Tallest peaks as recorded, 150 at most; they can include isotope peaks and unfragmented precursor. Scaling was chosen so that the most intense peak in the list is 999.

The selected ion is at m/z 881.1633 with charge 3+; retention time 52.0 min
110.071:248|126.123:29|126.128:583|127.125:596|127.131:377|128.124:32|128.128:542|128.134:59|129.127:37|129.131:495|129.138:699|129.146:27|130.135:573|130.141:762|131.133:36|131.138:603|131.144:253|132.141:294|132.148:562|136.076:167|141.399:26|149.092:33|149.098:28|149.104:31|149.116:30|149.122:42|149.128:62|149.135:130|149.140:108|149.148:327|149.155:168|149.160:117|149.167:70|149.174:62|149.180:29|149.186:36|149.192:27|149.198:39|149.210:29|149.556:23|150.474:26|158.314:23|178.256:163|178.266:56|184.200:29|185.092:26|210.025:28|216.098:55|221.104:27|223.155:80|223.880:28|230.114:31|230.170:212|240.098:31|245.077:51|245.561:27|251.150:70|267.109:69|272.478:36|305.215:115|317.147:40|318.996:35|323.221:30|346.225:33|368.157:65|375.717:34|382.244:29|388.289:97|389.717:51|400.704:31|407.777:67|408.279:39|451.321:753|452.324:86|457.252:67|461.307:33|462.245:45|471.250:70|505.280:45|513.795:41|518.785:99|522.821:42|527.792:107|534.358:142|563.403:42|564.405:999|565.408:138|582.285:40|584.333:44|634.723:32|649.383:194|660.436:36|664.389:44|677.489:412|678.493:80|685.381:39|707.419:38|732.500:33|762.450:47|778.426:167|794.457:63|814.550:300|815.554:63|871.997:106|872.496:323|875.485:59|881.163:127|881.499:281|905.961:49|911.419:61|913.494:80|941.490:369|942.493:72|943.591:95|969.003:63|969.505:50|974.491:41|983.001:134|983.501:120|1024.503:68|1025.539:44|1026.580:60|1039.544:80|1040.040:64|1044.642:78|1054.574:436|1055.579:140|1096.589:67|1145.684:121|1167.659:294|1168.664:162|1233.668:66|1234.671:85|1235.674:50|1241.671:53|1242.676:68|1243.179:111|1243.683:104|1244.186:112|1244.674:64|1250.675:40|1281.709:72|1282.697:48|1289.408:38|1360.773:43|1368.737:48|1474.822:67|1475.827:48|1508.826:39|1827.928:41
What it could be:
#1 TK[TMTpro]DEYLINSQTTEHIIK[TMTpro]: 98%
Modified residues: a TMTpro tag on K2 and a TMTpro tag on K17 | Monoisotopic mass: 2640.4620 Da | Precursor mass error: +2.3 ppm | Cleavages seen: 15 of 16 | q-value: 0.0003 | Species: Mus musculus | Observed mass: 2640.468 Da | Order not shown by the fragments: T1-K2
Peak labels: 564.405 -> y2; 130.141 -> reporter; 451.321 -> y1; 129.138 -> reporter; 131.138 -> reporter; 127.125 -> reporter; 126.128 -> reporter; 130.135 -> reporter; 132.148 -> reporter; 128.128 -> reporter; 129.131 -> reporter; 1054.574 -> b6; 677.489 -> y3; 127.131 -> reporter; 941.490 -> b5; 814.550 -> y4; 132.141 -> reporter; 1167.659 -> b7; 881.499 -> parent^3 isotope; 131.144 -> reporter; 110.071 -> imm(H); 649.383 -> b3; 136.076 -> imm(Y); 778.426 -> b4; 1168.664 -> b7 isotope; 534.358 -> b2; 1055.579 -> b6 isotope; 565.408 -> y2 isotope; 983.001 -> b14^2; 881.163 -> parent^3; 1145.684 -> y7; 983.501 -> b14^2 isotope; 305.215 -> whole tag; 527.792 -> b6^2; 518.785 -> b6-H2O^2; 943.591 -> y5; 452.324 -> y1 isotope; 223.155 -> internal-HI-CO; 678.493 -> y3 isotope; 913.494 -> a5; 1039.544 -> b15^2; 1044.642 -> y6; 942.493 -> b5 isotope; 1281.709 -> b8; 251.150 -> internal-HI; 471.250 -> b5^2; 267.109 -> internal-EH; 1474.822 -> y10; 407.777 -> y4^2; 368.157 -> internal-TEH; 1040.040 -> b15^2 isotope; 794.457 -> y11^2; 815.554 -> y4 isotope; 1026.580 -> a6; 128.134 -> reporter; 875.485 -> parent-NH3^3; 216.098 -> internal-SQ; 245.077 -> internal-DE; 389.717 -> b4^2; 905.961 -> b13-NH3^2; 1368.737 -> b9; 1475.827 -> y10 isotope; 462.245 -> b5-H2O^2; 584.333 -> b7^2; 1360.773 -> y9; 522.821 -> y6^2; 1827.928 -> b13; 974.491 -> b14-NH3^2; 317.147 -> internal-SQT; 408.279 -> y4^2 isotope; 129.127 -> reporter; 131.133 -> reporter; 128.124 -> reporter; 230.114 -> internal-QT; 126.123 -> reporter

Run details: The material is from Mus musculus. Conditions of this sample: material: heart. Proteins were cut into peptides with trypsin. Fragmentation: HCD; instrument: Orbitrap Fusion Lumos.